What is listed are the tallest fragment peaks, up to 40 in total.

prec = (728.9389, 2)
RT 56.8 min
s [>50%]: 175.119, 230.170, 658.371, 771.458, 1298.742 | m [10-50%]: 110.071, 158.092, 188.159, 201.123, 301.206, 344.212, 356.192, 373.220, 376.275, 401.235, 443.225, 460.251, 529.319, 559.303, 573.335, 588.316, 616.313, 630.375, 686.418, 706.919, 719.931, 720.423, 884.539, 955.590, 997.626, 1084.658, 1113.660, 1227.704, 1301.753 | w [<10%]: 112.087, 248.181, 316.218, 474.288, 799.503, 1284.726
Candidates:
1. [TMT6plex]-NGTGVIIISPTR | near certain, 99%
PTMs: a TMT 6/10/11-plex tag on the N-terminus | Elemental formula: C61[13C]4H114N17[15N]O19 | Matched intensity: 71% | Cleavages seen: 10 of 11 | Protein: Probable ATP-dependent RNA helicase pitchoune (pit, Q9VD51) | Position in protein: 258-269 | Protein's organism: Drosophila melanogaster | Neutral mass: 1455.863 Da | Order not shown by the fragments: P10-T11
Annotation: y1+ +R at 175.119, y3+ +PT at 373.220, y4+ +S at 460.251, y5+ +I at 573.335, y6+ +I at 686.418, y7+ +I at 799.503, y9+ +GV at 955.590, y11+ +GT at 1113.660, b1+ +[TMT6plex]-N at 344.212, b2+ +G at 401.235, b4+ +TG at 559.303, b5+ +V at 658.371, b6+ +I at 771.458, b7+ +I at 884.539, b8+ +I at 997.626, b9+ +S at 1084.658, y1-NH3+ at 158.092, y3-NH3+ at 356.192, y4-NH3+ at 443.225, a1+ at 316.218, a3+ at 474.288, a5+ at 630.375, precursor-H2O++ at 719.931, precursor-NH3++ at 720.423, int(IS) at 201.123, Imm-R-NH3 at 112.087, tag ion at 230.170

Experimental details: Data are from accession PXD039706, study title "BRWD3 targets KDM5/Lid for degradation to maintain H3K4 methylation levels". Sample: Drosophila melanogaster. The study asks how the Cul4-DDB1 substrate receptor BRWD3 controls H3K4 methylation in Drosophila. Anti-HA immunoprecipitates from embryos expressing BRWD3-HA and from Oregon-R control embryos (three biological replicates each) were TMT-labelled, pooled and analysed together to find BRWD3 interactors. Experimental condition: material: embryos; time: 18-24 h after egg laying; extract: anti-HA immunoprecipitation; mixed conditions: BRWD3-HA IP and Oregon-R control IP, 3 replicates each. The enzyme used for digestion was trypsin. Data were collected with HCD fragmentation on Orbitrap Fusion.